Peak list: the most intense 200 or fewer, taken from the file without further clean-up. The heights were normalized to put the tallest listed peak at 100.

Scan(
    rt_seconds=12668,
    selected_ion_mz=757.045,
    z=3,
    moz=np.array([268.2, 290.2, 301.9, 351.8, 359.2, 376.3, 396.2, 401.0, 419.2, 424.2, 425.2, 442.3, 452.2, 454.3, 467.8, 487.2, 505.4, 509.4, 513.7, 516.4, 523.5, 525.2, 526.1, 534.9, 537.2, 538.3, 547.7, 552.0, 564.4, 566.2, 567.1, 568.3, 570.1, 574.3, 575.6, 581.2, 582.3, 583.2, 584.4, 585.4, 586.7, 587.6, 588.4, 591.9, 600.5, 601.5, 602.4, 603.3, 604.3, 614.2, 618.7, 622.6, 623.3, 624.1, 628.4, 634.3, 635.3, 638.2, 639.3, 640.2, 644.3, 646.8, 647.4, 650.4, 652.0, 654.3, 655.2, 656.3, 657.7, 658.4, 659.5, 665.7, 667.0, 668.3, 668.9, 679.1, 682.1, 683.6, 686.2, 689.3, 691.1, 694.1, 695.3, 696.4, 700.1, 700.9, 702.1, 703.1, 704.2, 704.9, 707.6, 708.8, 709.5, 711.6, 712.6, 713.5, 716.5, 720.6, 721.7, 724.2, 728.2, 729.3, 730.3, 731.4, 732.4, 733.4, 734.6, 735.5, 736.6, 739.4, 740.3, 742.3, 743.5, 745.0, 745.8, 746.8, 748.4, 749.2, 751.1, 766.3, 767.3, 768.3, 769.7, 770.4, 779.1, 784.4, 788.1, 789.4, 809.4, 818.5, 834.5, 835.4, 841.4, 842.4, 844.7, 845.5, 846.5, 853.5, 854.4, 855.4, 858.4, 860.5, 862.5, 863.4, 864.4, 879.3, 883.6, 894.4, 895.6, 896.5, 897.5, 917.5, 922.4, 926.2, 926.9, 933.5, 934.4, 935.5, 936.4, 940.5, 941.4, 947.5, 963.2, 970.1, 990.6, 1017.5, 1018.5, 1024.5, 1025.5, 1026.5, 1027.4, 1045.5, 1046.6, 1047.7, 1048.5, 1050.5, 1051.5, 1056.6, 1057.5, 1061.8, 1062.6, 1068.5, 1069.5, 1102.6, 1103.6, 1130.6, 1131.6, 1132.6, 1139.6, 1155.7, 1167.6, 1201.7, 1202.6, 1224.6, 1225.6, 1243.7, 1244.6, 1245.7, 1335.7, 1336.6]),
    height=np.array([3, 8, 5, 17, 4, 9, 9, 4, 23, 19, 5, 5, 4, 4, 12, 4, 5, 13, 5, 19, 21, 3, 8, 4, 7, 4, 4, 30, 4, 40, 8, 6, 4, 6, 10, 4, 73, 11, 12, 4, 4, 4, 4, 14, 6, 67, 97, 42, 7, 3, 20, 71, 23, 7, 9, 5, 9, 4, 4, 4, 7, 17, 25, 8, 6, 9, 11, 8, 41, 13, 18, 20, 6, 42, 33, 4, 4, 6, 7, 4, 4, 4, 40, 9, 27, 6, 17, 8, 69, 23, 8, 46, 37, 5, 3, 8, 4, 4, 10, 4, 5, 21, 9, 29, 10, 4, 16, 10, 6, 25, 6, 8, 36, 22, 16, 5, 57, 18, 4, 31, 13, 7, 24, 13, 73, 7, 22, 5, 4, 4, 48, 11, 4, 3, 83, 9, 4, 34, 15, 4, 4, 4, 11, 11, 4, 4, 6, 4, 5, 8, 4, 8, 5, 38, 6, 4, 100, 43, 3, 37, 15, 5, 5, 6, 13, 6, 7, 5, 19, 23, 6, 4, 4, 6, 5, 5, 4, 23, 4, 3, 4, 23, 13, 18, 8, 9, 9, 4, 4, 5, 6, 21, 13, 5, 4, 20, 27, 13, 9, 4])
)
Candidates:
- [TMT6plex]-EEFIWPAVQSSALYEDR, high, 99%
Modifications: a TMT 6/10/11-plex tag on the N-terminus
Formula: C101[13C]4H154N23[15N]O32
Calculated monoisotopic mass: 2268.1266 Da
Bonds covered: 13 of 16
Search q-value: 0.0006
Taxon: Rattus norvegicus
Order not shown by the fragments: E2-F3, P6-A7, D16-R17
Ions assigned:
* 290.2 = y2 +DR
* 419.2 = y3 +E
* 582.3 = y4 +Y
* 695.3 = y5 +L
* 766.3 = y6 +A
* 853.5 = y7 +S
* 940.5 = y8 +S
* 1068.5 = y9 +Q
* 1167.6 = y10 +V
* 584.4 = y10²⁺
* 1335.7 = y12 +PA
* 668.3 = y12²⁺
* 359.2 = b1 +[TMT6plex]-E
* 635.3 = b3 +EF
* 748.4 = b4 +I
* 934.4 = b5 +W
* 1102.6 = b7 +PA
* 1201.7 = b8 +V
* 601.5 = b8²⁺
* 708.8 = b10²⁺ +QS
* 788.1 = b12²⁺ +SA
* 844.7 = b13²⁺ +L
* 926.2 = b14²⁺ +Y
* 990.6 = b15²⁺ +E
* 743.5 = b11-H2O²⁺
* 779.1 = b12-H2O²⁺
* 583.2 = y4+i
* 696.4 = y5+i
* 767.3 = y6+i
* 854.4 = y7+i
* 935.5 = b5+i
* 941.4 = y8+i
* 1069.5 = y9+i
* 1103.6 = b7+i
* 1202.6 = b8+i
* 1336.6 = y12+i

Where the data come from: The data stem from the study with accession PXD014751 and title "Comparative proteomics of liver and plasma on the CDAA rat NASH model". Sample organism: Rattus norvegicus. Digestion: trypsin. Mass spectrometer: Orbitrap Fusion Lumos. Fragmentation method: CID. Low-resolution MS/MS; allow 0.5 m/z on fragment masses.